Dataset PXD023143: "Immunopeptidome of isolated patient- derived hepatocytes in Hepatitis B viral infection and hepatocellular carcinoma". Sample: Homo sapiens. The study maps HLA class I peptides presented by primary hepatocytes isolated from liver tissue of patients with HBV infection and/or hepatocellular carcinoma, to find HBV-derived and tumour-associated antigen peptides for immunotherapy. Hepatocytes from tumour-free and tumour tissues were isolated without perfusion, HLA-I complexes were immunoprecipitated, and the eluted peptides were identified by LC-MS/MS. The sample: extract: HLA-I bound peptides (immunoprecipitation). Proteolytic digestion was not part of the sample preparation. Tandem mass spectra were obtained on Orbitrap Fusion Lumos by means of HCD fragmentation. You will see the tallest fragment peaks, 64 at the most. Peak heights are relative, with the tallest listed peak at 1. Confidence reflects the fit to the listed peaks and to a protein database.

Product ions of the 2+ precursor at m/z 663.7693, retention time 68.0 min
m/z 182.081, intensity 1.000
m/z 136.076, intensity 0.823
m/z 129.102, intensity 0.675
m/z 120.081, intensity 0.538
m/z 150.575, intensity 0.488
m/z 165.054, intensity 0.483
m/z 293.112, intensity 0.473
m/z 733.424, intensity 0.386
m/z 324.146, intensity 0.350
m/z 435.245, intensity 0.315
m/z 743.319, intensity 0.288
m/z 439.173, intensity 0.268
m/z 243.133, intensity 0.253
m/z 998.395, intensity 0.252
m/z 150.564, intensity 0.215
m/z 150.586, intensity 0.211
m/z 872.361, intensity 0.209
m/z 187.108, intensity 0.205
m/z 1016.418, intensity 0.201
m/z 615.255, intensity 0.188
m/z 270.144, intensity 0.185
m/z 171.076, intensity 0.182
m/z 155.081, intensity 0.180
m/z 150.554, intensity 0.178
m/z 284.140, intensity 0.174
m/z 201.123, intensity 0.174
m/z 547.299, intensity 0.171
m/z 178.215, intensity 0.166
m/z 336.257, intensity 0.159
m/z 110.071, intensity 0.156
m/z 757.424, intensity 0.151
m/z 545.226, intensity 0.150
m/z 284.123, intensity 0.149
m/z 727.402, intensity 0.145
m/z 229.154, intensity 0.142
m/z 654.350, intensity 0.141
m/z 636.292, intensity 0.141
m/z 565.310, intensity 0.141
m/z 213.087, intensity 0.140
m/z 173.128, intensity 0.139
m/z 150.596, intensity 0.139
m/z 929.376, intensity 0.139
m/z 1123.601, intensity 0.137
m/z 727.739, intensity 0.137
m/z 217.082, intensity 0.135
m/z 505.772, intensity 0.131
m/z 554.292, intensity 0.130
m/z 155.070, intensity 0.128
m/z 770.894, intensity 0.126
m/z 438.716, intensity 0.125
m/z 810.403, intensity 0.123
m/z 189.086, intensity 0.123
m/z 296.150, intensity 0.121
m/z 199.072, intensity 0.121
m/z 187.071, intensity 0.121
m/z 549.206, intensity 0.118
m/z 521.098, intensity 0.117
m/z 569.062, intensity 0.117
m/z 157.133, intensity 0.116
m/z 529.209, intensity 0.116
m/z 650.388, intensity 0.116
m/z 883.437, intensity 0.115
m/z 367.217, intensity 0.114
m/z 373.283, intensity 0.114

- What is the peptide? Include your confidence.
  APWMEQEGSEY [confident, 99%]

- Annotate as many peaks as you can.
  - 182.08: y1+ +Y
- 615.26: b5+
- 743.32: b6+ +Q
- 872.36: b7+ +E
- 929.38: b8+ +G
- 1016.42: b9+ +S
- 293.11: y2-H2O+
- 998.40: b9-H2O+
- 136.08: imm Y

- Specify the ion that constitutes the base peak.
  The m/z 182.081 peak is y1+, meaning the last residue (Y), charge 1+.